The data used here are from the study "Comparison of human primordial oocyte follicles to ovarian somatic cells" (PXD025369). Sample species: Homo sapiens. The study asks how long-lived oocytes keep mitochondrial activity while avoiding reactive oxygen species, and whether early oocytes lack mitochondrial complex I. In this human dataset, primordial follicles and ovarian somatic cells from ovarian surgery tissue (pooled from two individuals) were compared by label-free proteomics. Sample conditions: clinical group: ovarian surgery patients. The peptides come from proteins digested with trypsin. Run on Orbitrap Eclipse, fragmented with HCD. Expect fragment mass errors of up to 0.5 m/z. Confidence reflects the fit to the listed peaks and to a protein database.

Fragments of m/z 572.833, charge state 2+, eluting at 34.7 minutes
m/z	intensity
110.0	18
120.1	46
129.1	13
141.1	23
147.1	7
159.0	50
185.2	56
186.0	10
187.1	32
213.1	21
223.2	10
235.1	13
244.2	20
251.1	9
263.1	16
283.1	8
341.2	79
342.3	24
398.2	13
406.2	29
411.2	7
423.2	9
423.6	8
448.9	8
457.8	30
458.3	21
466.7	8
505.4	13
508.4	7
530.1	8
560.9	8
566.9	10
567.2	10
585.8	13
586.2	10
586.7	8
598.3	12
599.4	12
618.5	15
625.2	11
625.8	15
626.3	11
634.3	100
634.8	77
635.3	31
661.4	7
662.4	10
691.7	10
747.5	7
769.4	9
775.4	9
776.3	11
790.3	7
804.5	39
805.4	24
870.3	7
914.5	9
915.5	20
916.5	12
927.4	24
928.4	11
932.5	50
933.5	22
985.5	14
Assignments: y1+ at 147.1; y4+ at 406.2; y5+ at 505.4; y6+ at 618.5; y7+ at 747.5; y8+ at 804.5; y9+ at 932.5; y9++ at 466.7; b2+ at 213.1; b3+ at 341.2; b4+ at 398.2; y1-H2O+ at 129.1; y9-H2O+ at 914.5; y9-NH3+ at 915.5; a2+ at 185.2; y8+ iso1 at 805.4; y9-NH3+ iso1 at 916.5; y9+ iso1 at 933.5
Top candidate: LVQGELVTASK
Estimated confidence: 99%
Explained intensity: 35%; Bond coverage: 7 of 10; From protein: Alpha-adducin (ADD1, P35611); Species: Homo sapiens; Order not fixed by the main ion series: L1-V2, T8-S10